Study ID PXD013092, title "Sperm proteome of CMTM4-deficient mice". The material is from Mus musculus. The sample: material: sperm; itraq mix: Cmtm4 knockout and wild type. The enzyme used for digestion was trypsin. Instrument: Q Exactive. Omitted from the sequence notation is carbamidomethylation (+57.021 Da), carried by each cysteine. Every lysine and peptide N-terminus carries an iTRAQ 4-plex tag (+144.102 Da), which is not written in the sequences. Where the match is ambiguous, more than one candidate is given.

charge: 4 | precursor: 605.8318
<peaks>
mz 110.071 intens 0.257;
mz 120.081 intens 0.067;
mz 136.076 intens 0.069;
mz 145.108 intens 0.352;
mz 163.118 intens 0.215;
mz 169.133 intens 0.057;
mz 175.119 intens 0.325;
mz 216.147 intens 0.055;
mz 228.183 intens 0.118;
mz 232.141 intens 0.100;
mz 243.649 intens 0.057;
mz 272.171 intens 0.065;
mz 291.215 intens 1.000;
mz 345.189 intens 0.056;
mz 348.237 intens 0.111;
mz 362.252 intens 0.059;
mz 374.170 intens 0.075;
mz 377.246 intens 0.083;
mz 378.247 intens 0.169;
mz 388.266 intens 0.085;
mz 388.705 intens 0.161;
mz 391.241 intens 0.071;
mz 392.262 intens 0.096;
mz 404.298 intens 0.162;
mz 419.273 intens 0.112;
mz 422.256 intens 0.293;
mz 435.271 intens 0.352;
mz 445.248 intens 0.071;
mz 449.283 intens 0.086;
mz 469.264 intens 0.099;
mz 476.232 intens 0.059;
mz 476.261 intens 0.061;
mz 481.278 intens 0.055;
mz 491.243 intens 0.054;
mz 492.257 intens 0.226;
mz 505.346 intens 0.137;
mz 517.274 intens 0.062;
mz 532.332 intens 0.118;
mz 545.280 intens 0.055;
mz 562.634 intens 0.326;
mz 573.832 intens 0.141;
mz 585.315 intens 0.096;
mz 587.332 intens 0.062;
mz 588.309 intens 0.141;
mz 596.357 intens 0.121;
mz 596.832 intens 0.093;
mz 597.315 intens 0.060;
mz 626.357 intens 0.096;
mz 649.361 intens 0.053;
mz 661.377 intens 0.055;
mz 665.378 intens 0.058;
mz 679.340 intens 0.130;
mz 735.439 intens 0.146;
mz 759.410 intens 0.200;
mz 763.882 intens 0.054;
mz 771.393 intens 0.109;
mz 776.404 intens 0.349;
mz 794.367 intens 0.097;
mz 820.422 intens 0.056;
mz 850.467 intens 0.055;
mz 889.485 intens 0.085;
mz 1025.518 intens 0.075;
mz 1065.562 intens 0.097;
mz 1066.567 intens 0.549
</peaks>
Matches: {"QGRPVVICDKEDTETIK": "99%"}
PTMs: only the fixed ones; Formula: C95[13C]9H178N27[15N]3O33S; Error: -5.2 ppm; Share of listed intensity explained: 33%; Bond coverage: 10 of 16; Protein's organism: Mus musculus; Order not shown by the fragments: Q1-R3, P4-V6, C8-D9, T13-E14
Labelled peaks:
<peaks>
mz 110.071 intens 0.257 unknown;
mz 120.081 intens 0.067 unknown;
mz 136.076 intens 0.069 unknown;
mz 145.108 intens 0.352 cleaved tag;
mz 163.118 intens 0.215 unknown;
mz 169.133 intens 0.057 unknown;
mz 175.119 intens 0.325 unknown;
mz 216.147 intens 0.055 unknown;
mz 228.183 intens 0.118 unknown;
mz 232.141 intens 0.100 unknown;
mz 243.649 intens 0.057 b_3++;
mz 272.171 intens 0.065 unknown;
mz 291.215 intens 1.000 y_1;
mz 345.189 intens 0.056 unknown;
mz 348.237 intens 0.111 unknown;
mz 362.252 intens 0.059 unknown;
mz 374.170 intens 0.075 unknown;
mz 377.246 intens 0.083 unknown;
mz 378.247 intens 0.169 unknown;
mz 388.266 intens 0.085 unknown;
mz 388.705 intens 0.161 unknown;
mz 391.241 intens 0.071 b_6++;
mz 392.262 intens 0.096 unknown;
mz 404.298 intens 0.162 y_2;
mz 419.273 intens 0.112 unknown;
mz 422.256 intens 0.293 unknown;
mz 435.271 intens 0.352 unknown;
mz 445.248 intens 0.071 unknown;
mz 449.283 intens 0.086 unknown;
mz 469.264 intens 0.099 b_3-NH3;
mz 476.232 intens 0.059 unknown;
mz 476.261 intens 0.061 unknown;
mz 481.278 intens 0.055 b_10+++;
mz 491.243 intens 0.054 unknown;
mz 492.257 intens 0.226 unknown;
mz 505.346 intens 0.137 y_3;
mz 517.274 intens 0.062 DKE internal;
mz 532.332 intens 0.118 unknown;
mz 545.280 intens 0.055 unknown;
mz 562.634 intens 0.326 b_12+++;
mz 573.832 intens 0.141 unknown;
mz 585.315 intens 0.096 b_9++;
mz 587.332 intens 0.062 unknown;
mz 588.309 intens 0.141 unknown;
mz 596.357 intens 0.121 unknown;
mz 596.832 intens 0.093 unknown;
mz 597.315 intens 0.060 unknown;
mz 626.357 intens 0.096 y_8++;
mz 649.361 intens 0.053 unknown;
mz 661.377 intens 0.055 unknown;
mz 665.378 intens 0.058 b_5-NH3;
mz 679.340 intens 0.130 unknown;
mz 735.439 intens 0.146 y_5;
mz 759.410 intens 0.200 unknown;
mz 763.882 intens 0.054 y_10++;
mz 771.393 intens 0.109 unknown;
mz 776.404 intens 0.349 unknown;
mz 794.367 intens 0.097 unknown;
mz 820.422 intens 0.056 y_11++;
mz 850.467 intens 0.055 y_6;
mz 889.485 intens 0.085 unknown;
mz 1025.518 intens 0.075 unknown;
mz 1065.562 intens 0.097 b_16++;
mz 1066.567 intens 0.549 unknown
</peaks>